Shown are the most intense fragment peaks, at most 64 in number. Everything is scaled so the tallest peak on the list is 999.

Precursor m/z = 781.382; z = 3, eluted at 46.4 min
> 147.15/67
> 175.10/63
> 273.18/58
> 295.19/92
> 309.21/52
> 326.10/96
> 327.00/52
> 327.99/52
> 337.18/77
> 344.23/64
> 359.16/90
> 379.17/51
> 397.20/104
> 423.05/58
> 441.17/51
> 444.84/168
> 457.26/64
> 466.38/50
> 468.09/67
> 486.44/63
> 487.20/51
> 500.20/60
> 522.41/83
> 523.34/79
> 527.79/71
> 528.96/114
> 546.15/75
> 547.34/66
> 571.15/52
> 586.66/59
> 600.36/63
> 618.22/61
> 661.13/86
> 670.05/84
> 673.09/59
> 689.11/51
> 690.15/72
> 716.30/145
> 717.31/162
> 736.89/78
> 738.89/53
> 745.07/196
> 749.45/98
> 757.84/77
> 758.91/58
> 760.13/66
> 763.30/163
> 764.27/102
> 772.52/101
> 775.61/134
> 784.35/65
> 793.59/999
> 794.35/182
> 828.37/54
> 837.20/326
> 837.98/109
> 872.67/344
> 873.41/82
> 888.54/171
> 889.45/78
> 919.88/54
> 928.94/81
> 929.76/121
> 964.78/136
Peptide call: AASGGAALASPGPGSGSGTPTGSGGKER
Match confidence: fairly high
Not ruled out: none
Mods: none | Chemical formula: C94H156N32O38 | Intensity explained: 46% | Protein match: Ras-interacting protein 1 (Rasip1, Q3U0S6) | Species: Mus musculus | Order taken from the database: A1-G5, P13-T19, P20-S23, G24-E27
Interpreted peaks: [(175.10, "y1"), (326.10, "b5-H2O"), (344.23, "b5"), (397.20, "b6-H2O"), (444.84, "y9^2"), (546.15, "y5"), (716.30, "y16^2"), (745.07, "y17^2"), (775.61, "prec-H2O^3"), (793.59, "y18^2"), (837.20, "y19^2"), (872.67, "y20^2"), (888.54, "y9"), (889.45, "y9 iso1"), (928.94, "y21^2"), (964.78, "y22^2")]

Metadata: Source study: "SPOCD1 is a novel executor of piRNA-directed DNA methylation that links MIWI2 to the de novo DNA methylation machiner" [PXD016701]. The origin of the sample is Mus musculus. The study asks how the piRNA-guided protein MIWI2 directs de novo DNA methylation of young transposable elements in male foetal germ cells. Anti-HA affinity purifications from foetal testes of mice carrying HA-tagged SPOCD1 were compared with the same purification from wild-type testes to find SPOCD1-associated proteins, with lysates treated with benzonase. The proteins underwent trypsin digestion. Spectra were acquired by HCD fragmentation; the instrument was Orbitrap Fusion Lumos. Low-resolution MS/MS; allow 0.5 m/z on fragment masses.